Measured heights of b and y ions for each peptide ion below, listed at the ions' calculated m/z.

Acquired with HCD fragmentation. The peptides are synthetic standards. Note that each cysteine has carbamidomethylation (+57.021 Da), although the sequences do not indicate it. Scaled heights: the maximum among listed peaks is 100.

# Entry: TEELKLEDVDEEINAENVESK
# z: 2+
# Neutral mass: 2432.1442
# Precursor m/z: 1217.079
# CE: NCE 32
# m/z,Intensity,annotation
147.113,6,y1+
231.098,46,b2+
234.145,34,y2+
360.140,100,b3+
363.187,26,y3+
462.256,18,y4+
473.224,44,b4+
576.299,37,y5+
601.319,14,b5+
651.309,1,b11++
705.341,22,y6+
714.403,47,b6+
715.830,6,b12++
776.378,23,y7+
829.394,4,b14++
843.446,28,b7+
864.912,4,b15++
890.421,40,y8+
958.473,21,b8+
980.971,17,y17++
986.455,3,b17++
1003.505,17,y9+
1035.989,3,b18++
1037.513,10,y18++
1057.541,13,b9+
1102.034,5,y19++
1132.548,13,y10+
1172.568,12,b10+
1261.591,17,y11+
1301.611,5,b11+
1376.618,26,y12+
1430.653,8,b12+
1475.686,14,y13+
1543.737,6,b13+
1590.713,18,y14+
1657.780,4,b14+
1719.755,19,y15+
1728.817,3,b15+
1832.840,19,y16+
1960.935,4,y17+

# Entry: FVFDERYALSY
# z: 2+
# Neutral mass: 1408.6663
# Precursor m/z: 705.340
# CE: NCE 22
# m/z,Intensity,annotation
182.081,33,y1+
247.144,55,b2+
269.113,54,y2+
394.213,6,b3+
514.745,4,b8++
571.287,9,b9++
582.272,35,y9++
614.803,21,b10++
772.399,7,y6+
794.383,4,b6+
901.441,7,y7+
957.446,4,b7+
1016.468,37,y8+
1028.484,12,b8+
1141.568,46,b9+
1163.537,100,y9+
1228.600,15,b10+

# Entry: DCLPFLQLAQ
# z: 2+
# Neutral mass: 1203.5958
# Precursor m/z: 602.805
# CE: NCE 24
# m/z,Intensity,annotation
147.076,100,y1+
218.114,50,y2+
276.065,43,b2+
331.198,28,y3+
389.149,32,b3+
459.256,38,y4+
486.202,4,b4+
572.340,12,y5+
633.270,10,b5+
719.409,3,y6+
746.354,31,b6+
816.461,67,y7+
874.413,33,b7+
929.545,6,y8+
987.497,24,b8+
1058.534,32,b9+

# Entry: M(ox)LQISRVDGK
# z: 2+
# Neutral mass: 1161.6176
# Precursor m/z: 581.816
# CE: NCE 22
# m/z,Intensity,annotation
147.113,3,y1+
204.134,91,y2+
261.127,20,b2+
319.161,10,y3+
389.185,15,b3+
418.230,3,y4+
451.756,12,y8++
480.253,3,b8++
502.269,4,b4+
508.763,3,b9++
661.363,22,y6+
745.403,3,b6+
774.447,31,y7+
844.471,9,b7+
902.505,39,y8+
959.498,100,b8+
1016.519,4,b9+

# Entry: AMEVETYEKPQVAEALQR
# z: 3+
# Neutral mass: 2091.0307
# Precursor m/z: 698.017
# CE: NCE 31
# m/z,Intensity,annotation
175.119,6,y1+
203.085,33,b2+
303.178,2,y2+
332.127,30,b3+
416.262,2,y3+
431.196,4,b4+
487.299,8,y4+
506.283,11,y9++
560.238,1,b5+
570.330,18,y10++
616.341,8,y5+
634.852,7,y11++
687.378,16,y6+
716.383,13,y12++
766.907,27,y13++
786.447,8,y7+
831.428,34,y14++
880.963,23,y15++
914.505,5,y8+
945.484,18,y16++
1011.558,100,y9+
1139.653,9,y10+
1268.696,7,y11+
1431.759,2,y12+

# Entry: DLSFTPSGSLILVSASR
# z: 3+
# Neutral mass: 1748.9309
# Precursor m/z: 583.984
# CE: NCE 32
# m/z,Intensity,annotation
175.119,15,y1+
229.118,6,b2+
260.148,3,y5++
262.151,4,y2+
316.690,1,y6++
333.188,17,y3+
420.220,92,y4+
519.289,100,y5+
593.843,2,y12++
632.373,78,y6+
745.457,10,y7+
892.405,1,b9+
1005.489,5,b10+
1118.573,3,b11+

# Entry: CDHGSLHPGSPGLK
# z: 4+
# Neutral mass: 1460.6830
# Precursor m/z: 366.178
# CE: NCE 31
# m/z,Intensity,annotation
147.113,100,y1+
207.066,7,b3++
207.639,32,y4++
251.155,9,y5++
260.197,27,y2+
276.065,3,b2+
317.218,58,y3+
328.192,95,y7++
396.722,4,y8++
404.164,29,b7++
413.124,9,b3+
414.271,82,y4+
434.558,3,y13+++
470.145,10,b4+
481.201,12,b9++
501.303,19,y5+
524.717,29,b10++
525.291,7,y11++
557.177,26,b5+
558.325,65,y6+
601.754,3,b12++
655.377,62,y7+
670.261,41,b6+
807.320,26,b7+